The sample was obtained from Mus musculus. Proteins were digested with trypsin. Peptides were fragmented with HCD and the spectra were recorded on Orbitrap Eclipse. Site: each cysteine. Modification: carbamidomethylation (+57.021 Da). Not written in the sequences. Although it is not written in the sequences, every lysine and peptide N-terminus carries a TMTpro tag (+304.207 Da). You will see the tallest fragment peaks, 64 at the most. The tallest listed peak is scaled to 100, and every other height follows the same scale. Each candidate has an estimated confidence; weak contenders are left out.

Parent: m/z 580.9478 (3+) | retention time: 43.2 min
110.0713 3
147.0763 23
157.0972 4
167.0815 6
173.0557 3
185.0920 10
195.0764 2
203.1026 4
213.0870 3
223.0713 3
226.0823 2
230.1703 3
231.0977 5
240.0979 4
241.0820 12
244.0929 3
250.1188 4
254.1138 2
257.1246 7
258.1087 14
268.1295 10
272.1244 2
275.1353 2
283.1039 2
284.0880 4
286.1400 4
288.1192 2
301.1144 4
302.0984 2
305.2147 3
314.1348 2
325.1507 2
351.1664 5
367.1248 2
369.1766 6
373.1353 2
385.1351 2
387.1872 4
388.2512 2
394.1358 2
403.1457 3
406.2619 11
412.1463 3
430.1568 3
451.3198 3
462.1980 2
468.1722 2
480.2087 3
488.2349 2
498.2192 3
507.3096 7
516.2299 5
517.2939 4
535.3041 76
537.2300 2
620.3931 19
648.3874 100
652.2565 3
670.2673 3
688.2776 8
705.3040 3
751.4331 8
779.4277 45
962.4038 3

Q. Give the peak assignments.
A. 147.0763 [y1] | 157.0972 [int. PS-CO] | 167.0815 [int. PS-H2O] | 173.0557 [int. GD] | 185.0920 [int. PS] | 203.1026 [int. TT] | 213.0870 [int. TE-H2O] | 231.0977 [int. TE] | 244.0929 [int. DQ] | 257.1246 [y2-H2O] | 258.1087 [y2-NH3] | 268.1295 [int. PST-H2O] | 275.1353 [y2] | 284.0880 [int. EGD-H2O] | 286.1400 [int. PST] | 288.1192 [int. TEG] | 301.1144 [int. GDQ] | 302.0984 [int. EGD] | 305.2147 [intact tag] | 373.1353 [y3-NH3] | 387.1872 [int. PSTT] | 403.1457 [int. TEGD] | 406.2619 [b1] | 430.1568 [y4-NH3] | 507.3096 [a2] | 516.2299 [int. PSTTE] | 517.2939 [b2-H2O] | 535.3041 [b2] | 620.3931 [a3] | 648.3874 [b3] | 751.4331 [a4] | 779.4277 [b4] | 962.4038 [y9]

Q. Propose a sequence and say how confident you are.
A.
#1 TELMPSTTEGDQQ - very high, 99%